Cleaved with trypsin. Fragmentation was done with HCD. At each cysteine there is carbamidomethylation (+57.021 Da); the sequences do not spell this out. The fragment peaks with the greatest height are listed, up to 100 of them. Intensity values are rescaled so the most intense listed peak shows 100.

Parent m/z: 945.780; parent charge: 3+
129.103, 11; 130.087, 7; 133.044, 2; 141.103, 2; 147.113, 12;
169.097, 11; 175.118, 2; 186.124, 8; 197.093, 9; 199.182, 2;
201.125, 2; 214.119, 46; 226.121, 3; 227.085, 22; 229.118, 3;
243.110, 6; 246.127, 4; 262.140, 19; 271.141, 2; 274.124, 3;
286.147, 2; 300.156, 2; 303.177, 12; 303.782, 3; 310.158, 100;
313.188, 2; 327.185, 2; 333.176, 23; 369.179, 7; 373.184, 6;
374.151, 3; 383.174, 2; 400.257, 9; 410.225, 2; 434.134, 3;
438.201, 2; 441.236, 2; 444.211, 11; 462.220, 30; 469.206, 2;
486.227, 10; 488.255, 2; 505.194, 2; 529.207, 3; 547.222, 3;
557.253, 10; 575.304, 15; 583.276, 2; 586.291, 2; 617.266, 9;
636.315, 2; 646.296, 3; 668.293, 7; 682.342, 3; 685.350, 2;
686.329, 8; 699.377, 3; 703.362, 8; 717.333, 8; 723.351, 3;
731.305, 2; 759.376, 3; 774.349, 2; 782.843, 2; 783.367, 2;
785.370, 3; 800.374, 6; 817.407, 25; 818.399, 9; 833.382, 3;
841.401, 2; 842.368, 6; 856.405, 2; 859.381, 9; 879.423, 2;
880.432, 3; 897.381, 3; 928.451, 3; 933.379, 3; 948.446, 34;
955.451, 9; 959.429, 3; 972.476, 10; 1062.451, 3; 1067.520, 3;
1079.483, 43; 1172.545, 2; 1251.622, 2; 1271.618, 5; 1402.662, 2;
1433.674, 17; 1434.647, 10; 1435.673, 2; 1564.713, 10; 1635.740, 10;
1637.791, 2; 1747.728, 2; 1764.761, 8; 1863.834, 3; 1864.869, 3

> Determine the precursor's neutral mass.
Result 2834.318 Da; calc: (m/z − 1.00728) × 3.

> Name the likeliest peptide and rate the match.
#1 VNVGDTLCIVEAMK(bio)MMNQIEADK (confidence 90%)

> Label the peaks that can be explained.
129.103 -> y1-H2O, 130.087 -> y1-NH3, 133.044 -> immonium C(cam), 147.113 -> y1, 186.124 -> a2, 197.093 -> b2-NH3, 201.125 -> int. VE-CO, 214.119 -> b2, 229.118 -> int. VE, 243.110 -> int. NQ, 246.127 -> int. LC-CO, 262.140 -> y2, 271.141 -> int. NVG, 274.124 -> int. LC, 300.156 -> int. VEA, 313.188 -> b3, 333.176 -> y3, 374.151 -> int. MNQ, 444.211 -> y4-H2O, 462.220 -> y4, 488.255 -> int. TLCI, 557.253 -> int. AMK(bio), 575.304 -> y5, 586.291 -> b6, 617.266 -> int. MK(bio)M, 682.342 -> b7-NH3, 685.350 -> y6-H2O, 686.329 -> y6-NH3, 699.377 -> b7, 703.362 -> y6, 717.333 -> y10 2+, 731.305 -> int. K(bio)MMN, 774.349 -> y11-NH3 2+, 782.843 -> y11 2+, 800.374 -> y7-NH3, 817.407 -> y7, 841.401 -> b8-H2O, 842.368 -> b8-NH3, 948.446 -> y8, 955.451 -> b9-NH3, 972.476 -> b9, 1062.451 -> y9-NH3, 1079.483 -> y9, 1271.618 -> b12, 1402.662 -> b13, 1433.674 -> y10, 1564.713 -> y11, 1635.740 -> y12, 1747.728 -> y13-NH3, 1764.761 -> y13, 1863.834 -> y14

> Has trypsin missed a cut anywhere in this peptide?
None present.

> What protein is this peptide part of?
Biotin carboxyl carrier protein of acetyl-CoA carboxylase (accB, P0ABE0), residues 109 to 131.